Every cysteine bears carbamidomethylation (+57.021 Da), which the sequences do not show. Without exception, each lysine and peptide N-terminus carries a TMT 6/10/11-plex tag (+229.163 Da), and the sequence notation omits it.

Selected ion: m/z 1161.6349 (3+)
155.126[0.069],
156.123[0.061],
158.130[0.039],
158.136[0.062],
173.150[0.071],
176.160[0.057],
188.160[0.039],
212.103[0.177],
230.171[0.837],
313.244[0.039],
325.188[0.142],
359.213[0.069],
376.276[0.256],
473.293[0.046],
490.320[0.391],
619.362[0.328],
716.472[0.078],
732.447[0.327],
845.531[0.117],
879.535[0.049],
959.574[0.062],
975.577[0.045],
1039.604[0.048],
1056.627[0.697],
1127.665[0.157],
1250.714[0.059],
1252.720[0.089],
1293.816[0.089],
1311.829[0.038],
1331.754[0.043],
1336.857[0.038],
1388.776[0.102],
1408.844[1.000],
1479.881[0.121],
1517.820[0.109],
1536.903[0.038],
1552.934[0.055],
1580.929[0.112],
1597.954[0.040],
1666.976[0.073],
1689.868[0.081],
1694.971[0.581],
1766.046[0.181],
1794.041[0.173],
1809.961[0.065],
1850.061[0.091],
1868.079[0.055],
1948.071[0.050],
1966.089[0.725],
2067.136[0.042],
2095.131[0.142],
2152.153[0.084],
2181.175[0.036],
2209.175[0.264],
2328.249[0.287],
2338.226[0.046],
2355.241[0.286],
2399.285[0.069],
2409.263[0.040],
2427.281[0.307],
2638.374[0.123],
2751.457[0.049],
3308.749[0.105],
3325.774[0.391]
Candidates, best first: {"EKYGKDATNVGDEGGFAPNILENK": 0.99}
Elemental formula: C143[13C]16H252N34[15N]4O48
Calculated mass: 3481.8864 Da
Precursor error: -1.0 ppm
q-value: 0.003
Order taken from the database: G4-K5, G11-D12
Identified fragments: 212.10 -> PN internal, 230.17 -> cleaved tag, 325.19 -> PNI internal, 359.21 -> b1, 376.28 -> y1, 473.29 -> y2-NH3, 490.32 -> y2, 619.36 -> y3, 716.47 -> b2, 732.45 -> y4, 845.53 -> y5, 879.54 -> b3, 959.57 -> y6, 1039.60 -> y7-NH3, 1056.63 -> y7, 1127.67 -> y8, 1293.82 -> b5, 1331.75 -> y10, 1388.78 -> y11, 1408.84 -> b6, 1479.88 -> b7, 1517.82 -> y12, 1552.93 -> a8, 1580.93 -> b8, 1666.98 -> a9, 1689.87 -> y14, 1694.97 -> b9, 1766.05 -> a10, 1794.04 -> b10, 1948.07 -> b12-H2O, 1966.09 -> b12, 2067.14 -> a13, 2095.13 -> b13, 2152.15 -> b14, 2181.18 -> a15, 2209.18 -> b15, 2338.23 -> b16-H2O, 2399.29 -> a17, 2409.26 -> b17-H2O, 2427.28 -> b17, 2638.37 -> b19, 2751.46 -> b20

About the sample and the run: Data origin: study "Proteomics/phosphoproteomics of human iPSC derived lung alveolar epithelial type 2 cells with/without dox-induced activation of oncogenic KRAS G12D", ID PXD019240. Sample: Homo sapiens. Sample conditions: strain: iPSC line with NKX2-1 GFP and SFTPC tdTomato reporters; material: iPSC-derived alveolar epithelial type 2 cells; genotype: doxycycline-inducible KRAS G12D in AAVS1; extract: whole proteome; tmt mix: doxycycline vs vehicle. Digestion was done with trypsin. The peptides were measured on Q Exactive HF-X. The peak lists were processed by MaxQuant, which moves fragments of known charge to their 1+ m/z.